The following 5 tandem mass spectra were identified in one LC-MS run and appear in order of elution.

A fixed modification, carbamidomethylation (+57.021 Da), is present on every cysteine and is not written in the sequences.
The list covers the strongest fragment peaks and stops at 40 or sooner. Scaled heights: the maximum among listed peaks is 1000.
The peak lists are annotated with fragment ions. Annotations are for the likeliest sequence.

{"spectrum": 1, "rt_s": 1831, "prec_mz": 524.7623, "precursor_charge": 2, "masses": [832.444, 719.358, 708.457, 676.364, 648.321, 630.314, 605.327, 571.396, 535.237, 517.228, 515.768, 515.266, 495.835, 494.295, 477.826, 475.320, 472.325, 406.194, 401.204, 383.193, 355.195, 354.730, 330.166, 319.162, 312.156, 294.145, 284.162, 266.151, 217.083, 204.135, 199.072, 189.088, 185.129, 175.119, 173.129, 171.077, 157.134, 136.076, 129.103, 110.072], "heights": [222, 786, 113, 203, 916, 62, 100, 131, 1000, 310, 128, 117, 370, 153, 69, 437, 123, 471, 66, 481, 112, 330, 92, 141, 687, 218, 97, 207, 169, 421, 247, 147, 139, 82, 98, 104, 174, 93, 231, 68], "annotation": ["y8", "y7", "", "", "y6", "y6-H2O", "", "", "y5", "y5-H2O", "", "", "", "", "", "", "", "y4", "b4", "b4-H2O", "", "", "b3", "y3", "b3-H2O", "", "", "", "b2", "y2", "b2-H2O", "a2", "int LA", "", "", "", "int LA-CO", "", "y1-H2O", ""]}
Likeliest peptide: Q[+0.9840]SLAIESDGK
Estimated confidence: firm, 99%
Also possible: -
Theoretical neutral mass: 1047.5084 Da
Backbone bonds with an ion: 7 of 9
Species: Homo sapiens

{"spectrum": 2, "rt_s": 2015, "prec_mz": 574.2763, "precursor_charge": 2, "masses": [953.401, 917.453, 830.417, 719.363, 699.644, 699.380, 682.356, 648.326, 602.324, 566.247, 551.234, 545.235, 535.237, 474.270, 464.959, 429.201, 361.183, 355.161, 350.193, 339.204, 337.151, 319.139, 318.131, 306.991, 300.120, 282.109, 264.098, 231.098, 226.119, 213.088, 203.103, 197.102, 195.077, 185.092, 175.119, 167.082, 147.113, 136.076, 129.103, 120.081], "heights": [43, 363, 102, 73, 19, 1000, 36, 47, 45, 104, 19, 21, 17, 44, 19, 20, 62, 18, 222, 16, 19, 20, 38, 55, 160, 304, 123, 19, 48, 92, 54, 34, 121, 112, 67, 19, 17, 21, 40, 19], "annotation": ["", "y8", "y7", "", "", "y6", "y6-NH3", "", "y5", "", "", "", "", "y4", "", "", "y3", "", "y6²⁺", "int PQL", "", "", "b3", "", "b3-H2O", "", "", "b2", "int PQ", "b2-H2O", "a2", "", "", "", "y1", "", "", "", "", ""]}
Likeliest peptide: [+42.0106]-STSMPQLGER
Estimated confidence: firm, 99%
Also possible: -
Theoretical neutral mass: 1146.5339 Da
Backbone bonds with an ion: 7 of 9
Species: Homo sapiens

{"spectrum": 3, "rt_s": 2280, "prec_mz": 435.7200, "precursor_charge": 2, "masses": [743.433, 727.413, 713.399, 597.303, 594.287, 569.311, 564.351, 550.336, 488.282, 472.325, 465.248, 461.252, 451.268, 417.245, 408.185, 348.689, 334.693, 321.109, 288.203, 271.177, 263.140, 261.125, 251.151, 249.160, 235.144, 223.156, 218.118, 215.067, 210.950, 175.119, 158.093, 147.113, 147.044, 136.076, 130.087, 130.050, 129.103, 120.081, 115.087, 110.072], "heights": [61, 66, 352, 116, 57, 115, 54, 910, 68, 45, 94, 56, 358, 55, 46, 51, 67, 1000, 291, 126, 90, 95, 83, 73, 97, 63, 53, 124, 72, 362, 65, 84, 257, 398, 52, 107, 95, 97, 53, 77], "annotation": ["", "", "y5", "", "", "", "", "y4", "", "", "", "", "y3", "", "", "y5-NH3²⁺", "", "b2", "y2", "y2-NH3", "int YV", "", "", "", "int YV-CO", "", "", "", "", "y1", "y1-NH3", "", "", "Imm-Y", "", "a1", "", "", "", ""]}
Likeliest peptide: [+42.0106]-DYVYLR
Estimated confidence: firm, 99%
Also possible: -
Theoretical neutral mass: 869.4283 Da
Backbone bonds with an ion: 5 of 5
Species: Homo sapiens

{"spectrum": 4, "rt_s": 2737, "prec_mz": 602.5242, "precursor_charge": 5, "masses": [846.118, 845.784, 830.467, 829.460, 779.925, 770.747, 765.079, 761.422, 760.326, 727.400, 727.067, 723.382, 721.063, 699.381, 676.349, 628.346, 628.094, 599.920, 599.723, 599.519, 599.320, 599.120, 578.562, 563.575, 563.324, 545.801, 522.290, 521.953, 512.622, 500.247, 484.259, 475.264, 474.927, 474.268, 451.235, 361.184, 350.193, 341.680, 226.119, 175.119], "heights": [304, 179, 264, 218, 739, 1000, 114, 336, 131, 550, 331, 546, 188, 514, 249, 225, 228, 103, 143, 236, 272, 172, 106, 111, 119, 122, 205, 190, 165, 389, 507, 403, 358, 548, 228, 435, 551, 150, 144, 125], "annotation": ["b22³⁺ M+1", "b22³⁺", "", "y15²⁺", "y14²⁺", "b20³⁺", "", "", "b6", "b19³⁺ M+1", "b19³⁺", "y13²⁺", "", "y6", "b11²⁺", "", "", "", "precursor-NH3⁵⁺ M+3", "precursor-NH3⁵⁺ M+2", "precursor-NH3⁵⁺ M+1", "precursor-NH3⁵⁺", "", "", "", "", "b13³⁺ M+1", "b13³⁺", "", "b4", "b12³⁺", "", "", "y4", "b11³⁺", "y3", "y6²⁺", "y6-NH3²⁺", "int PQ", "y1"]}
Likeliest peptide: RDLDMEGRKIHVILARSTSMPQLGER
Estimated confidence: good, 90%
Also possible: -
Theoretical neutral mass: 3007.5808 Da
Backbone bonds with an ion: 10 of 25
Species: Homo sapiens

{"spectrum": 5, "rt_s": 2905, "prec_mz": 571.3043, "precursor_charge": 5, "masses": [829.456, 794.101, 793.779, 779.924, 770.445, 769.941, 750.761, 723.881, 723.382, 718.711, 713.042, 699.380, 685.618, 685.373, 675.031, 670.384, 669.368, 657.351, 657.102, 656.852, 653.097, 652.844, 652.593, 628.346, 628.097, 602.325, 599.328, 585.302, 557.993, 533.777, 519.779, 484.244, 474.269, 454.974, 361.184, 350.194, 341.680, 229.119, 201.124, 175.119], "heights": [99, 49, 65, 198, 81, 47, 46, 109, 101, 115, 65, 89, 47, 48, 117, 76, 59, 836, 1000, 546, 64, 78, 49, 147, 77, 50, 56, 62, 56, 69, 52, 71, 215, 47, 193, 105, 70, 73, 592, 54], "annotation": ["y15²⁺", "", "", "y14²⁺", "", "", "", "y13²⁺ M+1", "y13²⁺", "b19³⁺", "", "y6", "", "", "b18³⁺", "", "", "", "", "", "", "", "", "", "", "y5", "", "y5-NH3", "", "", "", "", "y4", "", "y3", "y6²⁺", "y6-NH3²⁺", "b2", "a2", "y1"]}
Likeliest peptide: DLDMEGRKIHVILARSTSMPQLGER
Estimated confidence: good, 90%
Also possible: -
Theoretical neutral mass: 2851.4797 Da
Backbone bonds with an ion: 10 of 24
Species: Homo sapiens

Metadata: Organism: Homo sapiens. Enzymatic digestion was performed using trypsin. Fragmented by HCD.